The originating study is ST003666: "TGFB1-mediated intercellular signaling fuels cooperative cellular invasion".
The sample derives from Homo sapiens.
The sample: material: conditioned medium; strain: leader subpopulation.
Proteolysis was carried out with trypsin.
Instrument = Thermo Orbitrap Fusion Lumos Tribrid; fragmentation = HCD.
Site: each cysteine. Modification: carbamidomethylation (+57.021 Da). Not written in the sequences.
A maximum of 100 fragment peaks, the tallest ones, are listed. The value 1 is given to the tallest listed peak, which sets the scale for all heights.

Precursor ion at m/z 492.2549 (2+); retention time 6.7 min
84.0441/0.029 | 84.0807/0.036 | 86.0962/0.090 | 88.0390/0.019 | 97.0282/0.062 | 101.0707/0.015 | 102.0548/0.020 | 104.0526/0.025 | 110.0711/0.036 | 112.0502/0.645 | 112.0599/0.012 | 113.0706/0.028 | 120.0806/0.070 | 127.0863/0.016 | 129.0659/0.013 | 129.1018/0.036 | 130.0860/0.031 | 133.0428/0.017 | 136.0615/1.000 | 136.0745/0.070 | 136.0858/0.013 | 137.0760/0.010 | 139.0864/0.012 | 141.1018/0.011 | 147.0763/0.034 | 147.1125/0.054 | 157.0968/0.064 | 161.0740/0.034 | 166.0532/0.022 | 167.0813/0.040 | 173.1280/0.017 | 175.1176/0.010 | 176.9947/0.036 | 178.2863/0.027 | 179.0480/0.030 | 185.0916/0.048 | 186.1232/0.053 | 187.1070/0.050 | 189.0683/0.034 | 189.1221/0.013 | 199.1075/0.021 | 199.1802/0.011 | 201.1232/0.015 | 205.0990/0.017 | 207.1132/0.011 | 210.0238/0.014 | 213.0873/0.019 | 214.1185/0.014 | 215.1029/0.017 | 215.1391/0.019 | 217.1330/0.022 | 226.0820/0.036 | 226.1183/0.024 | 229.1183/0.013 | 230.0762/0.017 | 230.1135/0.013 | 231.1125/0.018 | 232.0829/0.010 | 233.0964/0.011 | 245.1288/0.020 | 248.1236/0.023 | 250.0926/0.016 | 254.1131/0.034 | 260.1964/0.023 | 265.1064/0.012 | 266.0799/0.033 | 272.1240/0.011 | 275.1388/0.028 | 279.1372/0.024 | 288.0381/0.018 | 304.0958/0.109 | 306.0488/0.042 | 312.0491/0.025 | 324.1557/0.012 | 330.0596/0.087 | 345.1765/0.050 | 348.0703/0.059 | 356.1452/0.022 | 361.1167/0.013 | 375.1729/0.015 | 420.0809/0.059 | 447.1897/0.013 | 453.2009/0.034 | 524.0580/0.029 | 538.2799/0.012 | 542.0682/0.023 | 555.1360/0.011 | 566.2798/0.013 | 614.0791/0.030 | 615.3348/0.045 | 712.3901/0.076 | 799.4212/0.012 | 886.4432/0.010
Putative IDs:
1) PSSPPEELK (prob. 85%)
2) other (prob. 15%)
Modified residues: none
Chemical formula: C43H70N10O16
Share of listed intensity explained: 16%
Cleavages seen: 6 of 8
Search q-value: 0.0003
Protein: Urokinase-type plasminogen activator (PLAU, P00749)
Protein positions: 157-165
Protein's organism: Homo sapiens
Measured neutral mass: 982.495 Da
Marked peaks: {"147.1125": "y1", "260.1964": "y2", "615.3348": "y5", "712.3901": "y6", "799.4212": "y7", "886.4432": "y8", "185.0916": "b2", "272.1240": "b3", "129.1018": "y1-H2O", "130.0860": "y1-NH3", "167.0813": "b2-H2O", "254.1131": "b3-H2O", "157.0968": "a2", "84.0441": "imm. E-H2O", "84.0807": "imm. K-NH3", "86.0962": "imm. L/I", "102.0548": "imm. E"}